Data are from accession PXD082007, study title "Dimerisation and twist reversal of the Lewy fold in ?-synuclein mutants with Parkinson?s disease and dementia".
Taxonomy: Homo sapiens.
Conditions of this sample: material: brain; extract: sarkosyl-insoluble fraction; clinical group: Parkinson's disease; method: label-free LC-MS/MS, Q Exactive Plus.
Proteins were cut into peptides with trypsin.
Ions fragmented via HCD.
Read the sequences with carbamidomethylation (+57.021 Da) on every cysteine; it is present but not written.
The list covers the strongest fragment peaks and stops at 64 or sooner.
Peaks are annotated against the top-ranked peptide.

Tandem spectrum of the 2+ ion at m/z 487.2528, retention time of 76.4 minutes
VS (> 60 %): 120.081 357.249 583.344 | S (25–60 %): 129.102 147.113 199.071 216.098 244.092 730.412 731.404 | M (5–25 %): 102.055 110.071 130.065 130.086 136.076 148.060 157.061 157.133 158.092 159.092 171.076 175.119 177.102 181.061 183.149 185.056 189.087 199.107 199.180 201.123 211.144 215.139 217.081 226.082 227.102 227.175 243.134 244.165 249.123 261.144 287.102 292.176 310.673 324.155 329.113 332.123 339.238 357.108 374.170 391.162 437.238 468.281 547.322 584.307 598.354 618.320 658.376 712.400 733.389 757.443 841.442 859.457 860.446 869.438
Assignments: imm. E (102.06), imm. F (120.08), y1-H2O (129.10), y1-NH3 (130.09), y1 (147.11), PI-CO internal (183.15), PE-CO internal (199.11), PI internal (211.14), a2 (216.10), b2-H2O (226.08), PE internal (227.10), b2 (244.09), y5++ (292.18), PEP internal (324.16), y3-H2O (339.24), y3 (357.25), EFP internal (374.17), b3 (391.16), PEPI internal (437.24), y4-H2O (468.28), y5 (583.34), y6-H2O (712.40), y6 (730.41), y7-H2O (841.44), y7 (859.46)
Top hit: NEFPEPIK
Reliability: secure
Molecular formula: C45H68N10O14 | Monoisotopic mass: 972.4916 Da | Precursor mass error: -0.6 ppm | Bond coverage: 5 of 7 | From protein: Ras-related protein Rab-7a (RAB7A, P51149) | Species: Homo sapiens | Observed mass: 972.491 Da